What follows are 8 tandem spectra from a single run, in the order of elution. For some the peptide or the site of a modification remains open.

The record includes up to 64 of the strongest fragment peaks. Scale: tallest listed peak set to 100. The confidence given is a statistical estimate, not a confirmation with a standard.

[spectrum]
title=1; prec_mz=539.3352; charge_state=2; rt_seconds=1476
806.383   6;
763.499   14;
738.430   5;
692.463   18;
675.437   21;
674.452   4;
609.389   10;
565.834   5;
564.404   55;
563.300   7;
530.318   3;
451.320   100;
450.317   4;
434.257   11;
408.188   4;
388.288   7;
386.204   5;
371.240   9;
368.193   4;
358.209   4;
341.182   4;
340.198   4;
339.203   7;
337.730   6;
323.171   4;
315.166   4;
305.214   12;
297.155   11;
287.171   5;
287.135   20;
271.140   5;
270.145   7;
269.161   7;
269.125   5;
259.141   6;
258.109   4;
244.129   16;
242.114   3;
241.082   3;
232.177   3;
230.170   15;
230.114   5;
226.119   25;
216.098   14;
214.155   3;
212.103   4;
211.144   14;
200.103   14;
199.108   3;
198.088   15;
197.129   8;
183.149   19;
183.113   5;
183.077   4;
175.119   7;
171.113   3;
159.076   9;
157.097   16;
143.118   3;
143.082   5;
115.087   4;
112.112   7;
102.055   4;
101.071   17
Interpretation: VGSAAQIK(tmtpro)
Certainty: 0.50
Could also be: VGSAAQLK(tmtpro) (0.50)
Mass alone cannot separate the I and L versions.
Peak annotations, taking the likeliest candidate: y1 = 451.320; y2 = 564.404; y3 = 692.463; y4 = 763.499; b2 = 157.097; b3 = 244.129; b4 = 315.166; b5 = 386.204; y3-18 = 674.452; y3-17 = 675.437; b3-18 = 226.119; b4-18 = 297.155; b5-18 = 368.193; a4 = 287.171; a5 = 358.209; int. AA-28 = 115.087; int. AA = 143.082; int. SA = 159.076; int. GSA-18 = 198.088; int. AQ = 200.103; int. SAA-18 = 212.103; int. GSA = 216.098; int. SAA = 230.114; int. AAQ = 271.140; int. GSAA = 287.135; imm(Q) = 101.071; whole tag = 305.214

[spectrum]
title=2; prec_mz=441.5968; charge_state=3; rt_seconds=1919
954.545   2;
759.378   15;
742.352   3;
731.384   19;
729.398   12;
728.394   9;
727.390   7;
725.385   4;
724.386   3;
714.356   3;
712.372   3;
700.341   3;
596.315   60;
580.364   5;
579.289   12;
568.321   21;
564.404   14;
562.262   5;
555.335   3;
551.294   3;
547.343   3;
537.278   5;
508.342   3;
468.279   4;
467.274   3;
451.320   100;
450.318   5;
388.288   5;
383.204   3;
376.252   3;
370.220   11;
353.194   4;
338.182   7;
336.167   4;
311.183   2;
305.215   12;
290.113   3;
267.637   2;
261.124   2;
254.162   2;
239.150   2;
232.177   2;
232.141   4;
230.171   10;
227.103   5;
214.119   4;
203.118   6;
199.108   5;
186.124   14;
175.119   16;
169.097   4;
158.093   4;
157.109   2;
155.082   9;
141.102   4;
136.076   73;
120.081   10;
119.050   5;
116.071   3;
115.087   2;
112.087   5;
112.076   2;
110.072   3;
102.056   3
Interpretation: NVRPEYLK(tmtpro)
Certainty: 0.99
PTMs: a TMTpro tag on K8; Precursor error: +0.5 ppm; Order taken from the database: N1-V2
Peak annotations: y1 = 451.320; y2 = 564.404; y6(2+) = 555.335; b2 = 214.119; b3 = 370.220; b4 = 467.274; b5 = 596.315; b6 = 759.378; y5-18(2+) = 468.279; b3-17 = 353.194; b5-17 = 579.289; b6-17 = 742.352; a2 = 186.124; a5 = 568.321; a6 = 731.384; int. PE-28 = 199.108; int. PE = 227.103; int. RP = 254.162; int. RPE = 383.204; imm(E) = 102.056; imm(R-17) = 112.087; imm(Y) = 136.076; whole tag = 305.215

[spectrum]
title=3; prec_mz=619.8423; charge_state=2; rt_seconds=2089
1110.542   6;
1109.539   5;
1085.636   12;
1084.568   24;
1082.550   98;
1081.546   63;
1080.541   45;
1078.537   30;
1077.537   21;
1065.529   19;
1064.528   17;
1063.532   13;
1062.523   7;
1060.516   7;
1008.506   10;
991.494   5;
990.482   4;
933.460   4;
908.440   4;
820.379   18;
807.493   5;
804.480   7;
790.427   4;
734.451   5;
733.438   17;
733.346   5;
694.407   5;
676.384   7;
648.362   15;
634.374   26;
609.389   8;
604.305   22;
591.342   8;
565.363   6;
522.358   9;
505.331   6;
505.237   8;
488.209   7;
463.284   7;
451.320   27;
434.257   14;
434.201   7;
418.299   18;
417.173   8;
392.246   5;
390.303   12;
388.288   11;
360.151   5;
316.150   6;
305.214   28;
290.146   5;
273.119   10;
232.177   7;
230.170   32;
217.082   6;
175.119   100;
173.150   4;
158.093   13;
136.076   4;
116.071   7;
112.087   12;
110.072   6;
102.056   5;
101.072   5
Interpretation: (tmtpro)-ISEVAGSDR isolated at M+1
Certainty: 0.99
PTMs: a TMTpro tag on the N-terminus; Order taken from the database: G6-S7
Peak annotations: y1 = 175.119; y2 = 290.146; y4 = 434.201; y5 = 505.237; y6 = 604.305; y7 = 733.346; y8 = 820.379; b1 = 418.299; b2 = 505.331; b3 = 634.374; b4 = 733.438; b5 = 804.480; y1-17 = 158.093; y2-17 = 273.119; y3-17 = 360.151; y4-17 = 417.173; y5-17 = 488.209; a1 = 390.303; int. SEV = 316.150; imm(E) = 102.056; imm(R-17) = 112.087; whole tag = 305.214

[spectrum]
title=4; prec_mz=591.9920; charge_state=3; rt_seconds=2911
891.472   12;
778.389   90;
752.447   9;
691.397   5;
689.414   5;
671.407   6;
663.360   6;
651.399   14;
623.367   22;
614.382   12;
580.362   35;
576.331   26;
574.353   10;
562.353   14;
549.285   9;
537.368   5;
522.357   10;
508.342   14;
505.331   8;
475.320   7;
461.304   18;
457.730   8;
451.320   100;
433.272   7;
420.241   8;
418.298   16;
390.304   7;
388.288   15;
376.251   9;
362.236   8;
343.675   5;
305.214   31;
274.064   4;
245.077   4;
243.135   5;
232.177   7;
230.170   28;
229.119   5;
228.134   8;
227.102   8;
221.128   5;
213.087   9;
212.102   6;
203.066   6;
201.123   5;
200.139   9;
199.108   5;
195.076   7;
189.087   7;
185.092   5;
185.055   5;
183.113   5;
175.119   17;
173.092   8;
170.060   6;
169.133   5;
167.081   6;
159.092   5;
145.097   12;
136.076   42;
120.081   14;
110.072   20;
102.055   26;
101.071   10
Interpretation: (tmtpro)-GVDSDLETAEK(tmtpro) isolated at M+2
Certainty: 0.99
PTMs: a TMTpro tag on the N-terminus and a TMTpro tag on K11; Order taken from the database: none
Peak annotations: y1 = 451.320; y2 = 580.362; y3 = 651.399; y4 = 752.447; b1 = 362.236; b2 = 461.304; b3 = 576.331; b4 = 663.360; b5 = 778.389; b6 = 891.472; y2-18 = 562.353; imm(E) = 102.055; whole tag = 305.214

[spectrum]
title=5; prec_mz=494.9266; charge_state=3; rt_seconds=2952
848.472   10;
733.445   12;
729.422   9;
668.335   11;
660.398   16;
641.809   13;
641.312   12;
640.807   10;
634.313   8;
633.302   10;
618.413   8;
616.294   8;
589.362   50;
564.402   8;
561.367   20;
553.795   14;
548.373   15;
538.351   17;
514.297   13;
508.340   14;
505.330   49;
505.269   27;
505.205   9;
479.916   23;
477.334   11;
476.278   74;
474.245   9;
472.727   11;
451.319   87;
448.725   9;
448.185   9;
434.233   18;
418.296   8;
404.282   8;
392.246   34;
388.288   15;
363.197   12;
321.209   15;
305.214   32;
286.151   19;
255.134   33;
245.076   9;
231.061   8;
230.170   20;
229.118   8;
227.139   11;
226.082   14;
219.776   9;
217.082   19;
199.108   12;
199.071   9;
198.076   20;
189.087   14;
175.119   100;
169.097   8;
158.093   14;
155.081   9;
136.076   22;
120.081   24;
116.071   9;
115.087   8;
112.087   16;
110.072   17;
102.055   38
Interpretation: (tmtpro)-SLLDDEAASTR isolated at M+1
Certainty: 0.90
PTMs: a TMTpro tag on the N-terminus; Order taken from the database: S9-T10
Peak annotations: y1 = 175.119; y3 = 363.197; y4 = 434.233; y5 = 505.269; y6 = 634.313; b1 = 392.246; b2 = 505.330; b3 = 618.413; b4 = 733.445; b5 = 848.472; y1-17 = 158.093; a2 = 477.334; imm(E) = 102.055; imm(R-17) = 112.087; whole tag = 305.214

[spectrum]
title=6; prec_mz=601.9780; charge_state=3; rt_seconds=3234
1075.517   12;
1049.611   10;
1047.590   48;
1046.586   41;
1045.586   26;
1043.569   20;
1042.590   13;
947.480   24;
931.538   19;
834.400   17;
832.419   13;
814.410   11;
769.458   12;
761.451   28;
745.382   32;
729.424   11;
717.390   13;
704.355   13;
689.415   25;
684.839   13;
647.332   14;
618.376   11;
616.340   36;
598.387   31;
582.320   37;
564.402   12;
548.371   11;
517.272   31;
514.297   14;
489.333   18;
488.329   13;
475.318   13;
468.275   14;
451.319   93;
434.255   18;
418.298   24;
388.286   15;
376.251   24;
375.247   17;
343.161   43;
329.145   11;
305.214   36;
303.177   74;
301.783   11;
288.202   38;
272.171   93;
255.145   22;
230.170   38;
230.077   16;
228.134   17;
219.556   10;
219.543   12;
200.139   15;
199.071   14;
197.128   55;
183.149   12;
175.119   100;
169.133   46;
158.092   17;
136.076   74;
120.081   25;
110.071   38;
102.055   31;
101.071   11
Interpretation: (tmtpro)-YGGYSENIVVDQR
Certainty: 0.99
PTMs: a TMTpro tag on the N-terminus; Precursor error: -0.1 ppm; From protein: Probable cinnamyl alcohol dehydrogenase 9 (CAD9, P42734); Species: Arabidopsis thaliana; Termini: one end was not made by the enzyme; Order taken from the database: E6-N7, V10-D11
Peak annotations: y1 = 175.119; y2 = 303.177; y4 = 517.272; y5 = 616.340; y6 = 729.424; b1 = 468.275; b3 = 582.320; b4 = 745.382; b5 = 832.419; y1-17 = 158.092; b5-18 = 814.410; a4 = 717.390; int. VDQ = 343.161; imm(Q) = 101.071; imm(E) = 102.055; imm(Y) = 136.076; whole tag = 305.214

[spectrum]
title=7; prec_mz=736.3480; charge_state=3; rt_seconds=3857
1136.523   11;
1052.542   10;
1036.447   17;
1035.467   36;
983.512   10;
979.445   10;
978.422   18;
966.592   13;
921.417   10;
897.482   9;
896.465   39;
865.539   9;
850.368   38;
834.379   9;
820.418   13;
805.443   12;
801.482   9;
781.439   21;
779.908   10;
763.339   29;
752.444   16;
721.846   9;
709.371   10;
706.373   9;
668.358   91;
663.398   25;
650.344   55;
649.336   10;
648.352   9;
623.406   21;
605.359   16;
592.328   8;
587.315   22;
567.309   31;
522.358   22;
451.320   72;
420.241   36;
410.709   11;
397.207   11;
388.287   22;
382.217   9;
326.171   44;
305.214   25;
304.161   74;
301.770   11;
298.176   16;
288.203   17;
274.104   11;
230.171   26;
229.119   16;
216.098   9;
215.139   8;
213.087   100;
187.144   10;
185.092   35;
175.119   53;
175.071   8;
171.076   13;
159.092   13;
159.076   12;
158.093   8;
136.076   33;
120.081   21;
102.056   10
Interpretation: (tmtpro)-DFTIDSSTGGASGTWDER isolated at M+1
Certainty: 0.99
PTMs: a TMTpro tag on the N-terminus; Order taken from the database: S7-T8, G13-D16
Peak annotations: y1 = 175.119; y2 = 304.161; y6 = 763.339; y7 = 850.368; y8 = 921.417; y9 = 978.422; y10 = 1035.467; b1 = 420.241; b2 = 567.309; b3 = 668.358; b4 = 781.439; b5 = 896.465; b6 = 983.512; y1-17 = 158.093; b3-18 = 650.344; b7-18 = 1052.542; int. TG = 159.076; int. SS = 175.071; int. TI-28 = 187.144; int. TI = 215.139; int. TGG = 216.098; int. ID = 229.119; imm(E) = 102.056; imm(F) = 120.081; imm(W) = 159.092; whole tag = 305.214

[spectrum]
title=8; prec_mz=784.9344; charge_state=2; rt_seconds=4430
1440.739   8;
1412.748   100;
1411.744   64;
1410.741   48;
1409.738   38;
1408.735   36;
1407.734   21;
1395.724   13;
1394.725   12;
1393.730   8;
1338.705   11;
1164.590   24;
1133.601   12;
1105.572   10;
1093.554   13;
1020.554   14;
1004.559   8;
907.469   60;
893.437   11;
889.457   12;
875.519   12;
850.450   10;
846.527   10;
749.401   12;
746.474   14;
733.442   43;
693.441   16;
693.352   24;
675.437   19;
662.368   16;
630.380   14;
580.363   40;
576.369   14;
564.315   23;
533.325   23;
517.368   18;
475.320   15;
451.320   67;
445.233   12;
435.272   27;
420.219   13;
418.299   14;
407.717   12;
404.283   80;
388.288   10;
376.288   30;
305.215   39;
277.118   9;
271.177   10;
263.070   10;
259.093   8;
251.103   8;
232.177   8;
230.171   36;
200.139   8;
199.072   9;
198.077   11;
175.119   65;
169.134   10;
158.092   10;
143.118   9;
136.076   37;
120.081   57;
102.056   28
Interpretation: (tmtpro)-VATVAEEEFIR isolated at M+1
Certainty: 0.99
PTMs: a TMTpro tag on the N-terminus; From protein: Alanine-tRNA ligase (At2g45060, Q94AZ5); Species: Arabidopsis thaliana; Order taken from the database: F9-I10
Peak annotations: y1 = 175.119; y3 = 435.272; y4 = 564.315; y5 = 693.352; y7 = 893.437; y9 = 1093.554; y10 = 1164.590; b1 = 404.283; b2 = 475.320; b3 = 576.369; b4 = 675.437; b5 = 746.474; b6 = 875.519; b7 = 1004.559; b8 = 1133.601; y1-17 = 158.092; y2-17 = 271.177; a1 = 376.288; imm(E) = 102.056; imm(F) = 120.081; whole tag = 305.215

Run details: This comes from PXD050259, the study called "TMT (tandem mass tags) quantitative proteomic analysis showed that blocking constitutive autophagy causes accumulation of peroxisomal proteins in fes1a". Sample species: Arabidopsis thaliana. The study asks how autophagy contributes to acquired thermotolerance in Arabidopsis lacking the HSP70 co-chaperone FES1a. atg7 and atg7 fes1a seedlings were heat-acclimated, exposed to lethal heat stress and allowed to recover for 24 h, with unstressed seedlings as controls, in three biological replicates. Proteomes were compared by TMT quantitative proteomics. Sample details: material: seedlings; medium: MS solid medium. enzyme=trypsin. The measurements used Q Exactive HF as the mass spectrometer and HCD for fragmentation.